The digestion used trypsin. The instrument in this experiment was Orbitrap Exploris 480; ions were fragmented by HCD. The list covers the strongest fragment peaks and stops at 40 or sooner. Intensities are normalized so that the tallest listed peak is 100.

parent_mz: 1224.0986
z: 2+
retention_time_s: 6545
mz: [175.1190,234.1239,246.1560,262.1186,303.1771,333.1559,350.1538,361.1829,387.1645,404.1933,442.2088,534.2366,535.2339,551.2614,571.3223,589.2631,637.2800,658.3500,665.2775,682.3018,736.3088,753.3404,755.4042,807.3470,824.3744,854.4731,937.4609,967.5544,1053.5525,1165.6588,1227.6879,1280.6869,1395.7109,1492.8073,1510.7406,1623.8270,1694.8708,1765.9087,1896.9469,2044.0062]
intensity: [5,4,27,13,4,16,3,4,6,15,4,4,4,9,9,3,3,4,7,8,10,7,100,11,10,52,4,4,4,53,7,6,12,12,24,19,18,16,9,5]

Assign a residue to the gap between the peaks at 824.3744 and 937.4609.
Measured gap 113.0865 versus residue mass 113.0841: a match to leucine or isoleucine (L/I).

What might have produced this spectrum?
{"NFAAFMAALDDDPTIVPSPLDAR": 0.99}

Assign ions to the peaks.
{"175.1190": "y1", "234.1239": "a2", "246.1560": "y2", "262.1186": "b2", "333.1559": "b3", "350.1538": "AFM internal", "361.1829": "y3", "387.1645": "b4-NH3", "404.1933": "b4", "534.2366": "b5-NH3", "551.2614": "b5", "571.3223": "y5", "658.3500": "y6", "665.2775": "b6-NH3", "682.3018": "b6", "736.3088": "b7-NH3", "753.3404": "b7", "755.4042": "y7", "807.3470": "b8-NH3", "824.3744": "b8", "854.4731": "y8", "937.4609": "b9", "967.5544": "y9", "1165.6588": "y11", "1280.6869": "y12", "1395.7109": "y13", "1510.7406": "y14", "1623.8270": "y15", "1694.8708": "y16", "1765.9087": "y17", "1896.9469": "y18", "2044.0062": "y19"}

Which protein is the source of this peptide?
AIPR protein (Pden_2090, A1B3T8), residues 458 to 480.

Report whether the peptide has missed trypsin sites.
None.

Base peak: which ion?
The peak at m/z 755.4042 belongs to y7, i.e. the last 7 residues (PSPLDAR), charge 1+.